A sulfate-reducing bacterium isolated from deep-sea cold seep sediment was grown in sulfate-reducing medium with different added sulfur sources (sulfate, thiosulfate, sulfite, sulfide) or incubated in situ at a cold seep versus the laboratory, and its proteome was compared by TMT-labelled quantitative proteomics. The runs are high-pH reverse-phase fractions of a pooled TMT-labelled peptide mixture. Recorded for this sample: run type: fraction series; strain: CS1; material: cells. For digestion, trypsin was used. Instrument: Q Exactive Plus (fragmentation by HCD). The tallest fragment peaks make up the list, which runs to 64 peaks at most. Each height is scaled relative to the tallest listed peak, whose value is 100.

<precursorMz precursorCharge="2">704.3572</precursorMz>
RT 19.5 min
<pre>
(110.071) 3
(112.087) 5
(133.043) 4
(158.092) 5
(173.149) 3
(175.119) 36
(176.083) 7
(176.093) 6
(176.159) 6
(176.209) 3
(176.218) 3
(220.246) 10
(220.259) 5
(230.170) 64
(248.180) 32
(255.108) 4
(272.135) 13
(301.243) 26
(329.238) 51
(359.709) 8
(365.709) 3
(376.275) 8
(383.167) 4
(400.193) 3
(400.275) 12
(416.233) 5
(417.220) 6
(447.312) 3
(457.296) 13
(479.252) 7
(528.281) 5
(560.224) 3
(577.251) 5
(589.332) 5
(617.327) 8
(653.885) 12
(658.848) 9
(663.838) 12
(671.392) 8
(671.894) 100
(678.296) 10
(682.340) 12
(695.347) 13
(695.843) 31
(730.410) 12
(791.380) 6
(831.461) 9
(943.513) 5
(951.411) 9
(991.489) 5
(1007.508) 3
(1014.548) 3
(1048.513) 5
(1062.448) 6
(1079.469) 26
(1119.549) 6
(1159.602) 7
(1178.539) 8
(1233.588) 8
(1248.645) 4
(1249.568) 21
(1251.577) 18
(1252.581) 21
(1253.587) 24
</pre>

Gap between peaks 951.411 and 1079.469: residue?
They sit 128.058 apart, and that matches glutamine (Q) (residue mass 128.059).

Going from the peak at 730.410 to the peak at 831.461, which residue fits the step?
That is a gap of 101.051, so it matches threonine (T) (residue mass 101.048).

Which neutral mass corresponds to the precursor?
With 1.00728 as the proton mass, (m/z − 1.00728) × 2 = 1406.700 Da.

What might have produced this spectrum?
* [TMT6plex]-VQC[Carbamidomethyl]LTC[Carbamidomethyl]GANR, almost certain, 99%

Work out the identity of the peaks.
112.087 = R-NH3 immonium, 133.043 = C(cam) immonium, 158.092 = y1-NH3, 175.119 = y1, 230.170 = intact tag, 272.135 = y2-NH3, 301.243 = a1, 329.238 = b1, 400.193 = y4-NH3, 417.220 = y4, 457.296 = b2, 560.224 = y5-NH3, 577.251 = y5, 589.332 = a3, 617.327 = b3, 678.296 = y6, 695.347 = p-H2O++, 695.843 = p-NH3++, 730.410 = b4, 791.380 = y7, 831.461 = b5, 951.411 = y8, 991.489 = b6, 1048.513 = b7, 1062.448 = y9-NH3, 1079.469 = y9, 1119.549 = b8, 1233.588 = b9

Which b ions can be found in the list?
b1, b2, b3, b4, b5, b6, b7, b8 and b9.

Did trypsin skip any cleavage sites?
It has none.